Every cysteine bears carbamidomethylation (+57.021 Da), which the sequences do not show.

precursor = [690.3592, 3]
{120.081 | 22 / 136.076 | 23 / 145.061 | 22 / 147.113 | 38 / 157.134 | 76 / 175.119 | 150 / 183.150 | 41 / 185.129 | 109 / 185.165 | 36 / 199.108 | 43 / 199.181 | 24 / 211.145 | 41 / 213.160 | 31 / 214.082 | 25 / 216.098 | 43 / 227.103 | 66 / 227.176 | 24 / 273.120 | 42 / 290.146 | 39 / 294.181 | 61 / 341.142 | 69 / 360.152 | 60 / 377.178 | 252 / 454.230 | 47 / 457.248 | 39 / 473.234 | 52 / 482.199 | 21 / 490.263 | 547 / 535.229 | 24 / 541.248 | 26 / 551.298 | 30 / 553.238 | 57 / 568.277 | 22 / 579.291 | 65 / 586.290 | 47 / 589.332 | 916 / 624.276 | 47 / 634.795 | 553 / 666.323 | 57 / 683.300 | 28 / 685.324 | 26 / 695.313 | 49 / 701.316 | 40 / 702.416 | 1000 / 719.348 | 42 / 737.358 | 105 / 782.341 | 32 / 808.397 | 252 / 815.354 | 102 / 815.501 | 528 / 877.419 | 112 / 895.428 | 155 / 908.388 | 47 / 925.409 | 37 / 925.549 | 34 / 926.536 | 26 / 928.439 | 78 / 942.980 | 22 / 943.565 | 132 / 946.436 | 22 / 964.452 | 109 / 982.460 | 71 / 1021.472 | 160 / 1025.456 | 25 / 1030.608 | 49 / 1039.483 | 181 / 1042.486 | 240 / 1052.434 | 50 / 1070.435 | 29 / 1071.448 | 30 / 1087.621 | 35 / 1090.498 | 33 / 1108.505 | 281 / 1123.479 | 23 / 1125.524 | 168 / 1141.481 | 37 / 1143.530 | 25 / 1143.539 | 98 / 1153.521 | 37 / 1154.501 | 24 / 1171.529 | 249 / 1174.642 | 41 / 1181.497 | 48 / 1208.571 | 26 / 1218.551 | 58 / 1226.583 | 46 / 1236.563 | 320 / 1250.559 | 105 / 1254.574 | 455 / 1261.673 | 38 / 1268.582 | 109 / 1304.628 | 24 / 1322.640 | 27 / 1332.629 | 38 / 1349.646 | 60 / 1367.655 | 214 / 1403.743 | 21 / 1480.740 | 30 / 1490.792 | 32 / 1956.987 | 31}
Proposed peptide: IAADAHSAASSGSQLLVLSDR
Estimated probability: 99%
Modifications: none | Chemical formula: C86H145N27O32 | Error: +0.4 ppm | Share of listed intensity explained: 68% | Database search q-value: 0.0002 | Source protein: glutamate synthase (NADH) (LOC113502498, A0A7E5WIC2) | Protein positions: 620-640 | Organism: Trichoplusia ni
Annotation:
int SG: 145.06
a2: 157.13
y1: 175.12
b2: 185.13
int LV-CO: 185.17
int LL-CO: 199.18
int LV: 213.16
int SQ: 216.10
int LL: 227.18
y2-NH3: 273.12
y2: 290.15
y3-NH3: 360.15
y3: 377.18
y4-NH3: 473.23
y4: 490.26
a6: 551.30
b6: 579.29
y5: 589.33
b7: 666.32
y6: 702.42
b8-H2O: 719.35
b8: 737.36
b9: 808.40
y7: 815.50
b10-H2O: 877.42
b10: 895.43
y8-H2O: 925.55
y8-NH3: 926.54
y19++: 942.98
y8: 943.57
b11-H2O: 964.45
b11: 982.46
b12-H2O: 1021.47
b12: 1039.48
y10: 1087.62
b13-H2O: 1108.51
y11: 1174.64
a14: 1226.58
b14-H2O: 1236.56
b14: 1254.57
y12: 1261.67
b15-H2O: 1349.65
b15: 1367.66
y14: 1403.74
b16: 1480.74
y15: 1490.79

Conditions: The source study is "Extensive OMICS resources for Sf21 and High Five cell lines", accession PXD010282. Species in the dataset: Spodoptera frugiperda and Trichoplusia ni. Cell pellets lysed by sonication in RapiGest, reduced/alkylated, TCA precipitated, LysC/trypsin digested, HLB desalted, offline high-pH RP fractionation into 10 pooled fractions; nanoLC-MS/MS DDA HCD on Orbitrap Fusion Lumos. Conditions of this sample: strain: High Five; material: cells; extract: tryptic peptides, high pH reversed-phase prefractionated; method: MaxQuant Andromeda peak list, HCD FTMS. Proteins were digested with trypsin. Where isotope peaks gave a fragment's charge, it was converted to its singly charged m/z.